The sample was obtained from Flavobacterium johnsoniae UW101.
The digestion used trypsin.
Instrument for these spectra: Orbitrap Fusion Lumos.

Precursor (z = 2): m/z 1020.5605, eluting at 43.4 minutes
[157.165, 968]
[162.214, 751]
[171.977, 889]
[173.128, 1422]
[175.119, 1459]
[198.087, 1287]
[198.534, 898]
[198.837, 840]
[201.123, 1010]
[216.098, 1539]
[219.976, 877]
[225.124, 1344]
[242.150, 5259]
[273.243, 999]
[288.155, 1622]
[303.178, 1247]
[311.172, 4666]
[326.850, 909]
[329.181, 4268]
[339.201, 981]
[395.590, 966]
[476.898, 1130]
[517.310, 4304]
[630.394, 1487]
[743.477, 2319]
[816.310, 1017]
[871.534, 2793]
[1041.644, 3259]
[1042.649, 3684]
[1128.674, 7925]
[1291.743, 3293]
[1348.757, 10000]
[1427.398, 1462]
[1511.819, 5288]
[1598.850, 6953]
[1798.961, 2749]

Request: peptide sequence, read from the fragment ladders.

The precursor, m/z 1020.5605 with charge state 2+, has neutral mass 2039.106 Da.

y series read C-terminus first; origin at water plus a proton (19.018):
y1 175.119: +156.101 = R
y2 303.178: +128.059 = Q
y4 517.310: +214.132 = possibly L/I + T (order not shown)
y5 630.394: +113.084 = L/I
y6 743.477: +113.083 = L/I
y7 871.534: +128.057 = Q
y9 1041.644: +170.110 = possibly A + V, or G + L/I (order not shown)
y10 1128.674: +87.030 = S
y11 1291.743: +163.069 = Y
y12 1348.757: +57.014 = G
y13 1511.819: +163.062 = Y
y14 1598.850: +87.031 = S
y16 1798.961: +200.111 = possibly L/I + S, or T + V (order not shown)
Difference between MH+ and the last y ion: 241.15 = possibly L/I + Q (order not shown)

The b series is read from the N-terminus and starts from a proton (1.007):
b2 242.150: +241.143 = possibly L/I + Q (order not shown)
b3 329.181: +87.031 = S

Across the two ladders, b 329.181 to the complement of y 1598.850: 113.09 = L/I

Partial sequence: [241.143]SLSYGYS[170.110]QLL[214.132]QR. L = Leu or Ile.

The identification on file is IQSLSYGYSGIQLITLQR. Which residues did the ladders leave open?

- IQ: calculated 241.143, observed 241.143
- GI: calculated 170.106, observed 170.110
- TL: calculated 214.132, observed 214.132
Peptide mass: 2039.105 Da (calculated).

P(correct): 99%
Peak annotations: y1 (175.119) | y2 (303.178) | y4 (517.310) | y5 (630.394) | y6 (743.477) | y7 (871.534) | y9 (1041.644) | y10 (1128.674) | y11 (1291.743) | y12 (1348.757) | y13 (1511.819) | y14 (1598.850) | y16 (1798.961) | b2 (242.150) | b3 (329.181) | b2-NH3 (225.124) | b3-H2O (311.172) | int SL-CO (173.128) | int QS-H2O (198.087) | int SL (201.123) | int QS (216.098) | int SLS (288.155) | y9 isotope (1042.649)